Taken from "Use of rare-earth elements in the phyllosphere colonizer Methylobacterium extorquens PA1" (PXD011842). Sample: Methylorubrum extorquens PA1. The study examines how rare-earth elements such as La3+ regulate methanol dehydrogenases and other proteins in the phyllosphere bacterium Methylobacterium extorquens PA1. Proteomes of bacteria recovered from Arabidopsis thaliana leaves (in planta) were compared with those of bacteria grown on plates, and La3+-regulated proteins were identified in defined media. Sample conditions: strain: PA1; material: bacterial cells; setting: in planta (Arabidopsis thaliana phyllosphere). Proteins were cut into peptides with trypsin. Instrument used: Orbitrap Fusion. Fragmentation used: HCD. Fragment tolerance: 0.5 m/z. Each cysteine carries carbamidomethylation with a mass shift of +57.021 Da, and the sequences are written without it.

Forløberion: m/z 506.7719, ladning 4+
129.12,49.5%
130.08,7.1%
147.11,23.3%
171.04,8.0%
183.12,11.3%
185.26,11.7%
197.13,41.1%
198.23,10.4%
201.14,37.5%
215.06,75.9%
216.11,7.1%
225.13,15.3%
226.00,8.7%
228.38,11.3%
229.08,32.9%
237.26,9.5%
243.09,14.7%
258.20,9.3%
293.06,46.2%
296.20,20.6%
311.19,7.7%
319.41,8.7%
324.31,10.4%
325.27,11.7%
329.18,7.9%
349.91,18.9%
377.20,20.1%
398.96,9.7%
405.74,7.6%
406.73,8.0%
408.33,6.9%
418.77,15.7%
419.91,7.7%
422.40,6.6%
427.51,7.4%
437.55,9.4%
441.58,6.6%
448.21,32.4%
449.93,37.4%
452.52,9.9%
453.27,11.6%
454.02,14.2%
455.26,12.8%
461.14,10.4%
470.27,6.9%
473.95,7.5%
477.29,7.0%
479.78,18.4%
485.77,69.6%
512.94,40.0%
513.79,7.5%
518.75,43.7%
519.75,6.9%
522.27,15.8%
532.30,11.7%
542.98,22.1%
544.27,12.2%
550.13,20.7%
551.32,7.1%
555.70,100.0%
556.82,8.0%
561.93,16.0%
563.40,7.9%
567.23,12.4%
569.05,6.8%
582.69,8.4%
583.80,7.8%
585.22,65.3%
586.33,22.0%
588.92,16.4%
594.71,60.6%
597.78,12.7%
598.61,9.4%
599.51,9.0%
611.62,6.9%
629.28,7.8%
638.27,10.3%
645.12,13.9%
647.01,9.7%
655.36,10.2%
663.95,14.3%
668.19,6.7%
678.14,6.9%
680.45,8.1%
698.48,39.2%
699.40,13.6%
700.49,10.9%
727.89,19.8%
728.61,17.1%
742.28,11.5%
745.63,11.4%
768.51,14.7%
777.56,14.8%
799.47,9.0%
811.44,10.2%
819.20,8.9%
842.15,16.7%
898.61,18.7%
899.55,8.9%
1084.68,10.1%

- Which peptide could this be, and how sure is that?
  #1 ELVEVKNQGESLIHATEK (confidence 0.99)

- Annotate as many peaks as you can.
  215.06,a2
485.77,y13(3+)
585.22,y5
594.71,y16(3+)
129.12,y1-18
293.06,y5(2+)
518.75,y14(3+)
698.48,y6 or b6
449.93,y8(2+)
448.21,y4
147.11,y1
542.98,y10(2+)
586.33,y5 isotope
377.20,y3
727.89,y13(2+)
349.91,b6(2+) or y6(2+)
898.61,y8
842.15,y15(2+)
777.56,y14(2+)
243.09,b2
663.95,y12(2+) or b12(2+)
453.27,b4-18
811.44,y7
1084.68,y10
899.55,y8 isotope
680.45,b6-18 or y6-18

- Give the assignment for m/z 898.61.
  m/z 898.61 is identified as y8, representing the last 8 residues (SLIHATEK), charge 1+.

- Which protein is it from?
  Chaperone protein DnaK (dnaK, A9W6R7), residues 526 to 543.

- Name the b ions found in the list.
  b2.

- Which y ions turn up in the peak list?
  y1, y3, y4, y5, y7, y8, y10, y13, y14, y15 and y16.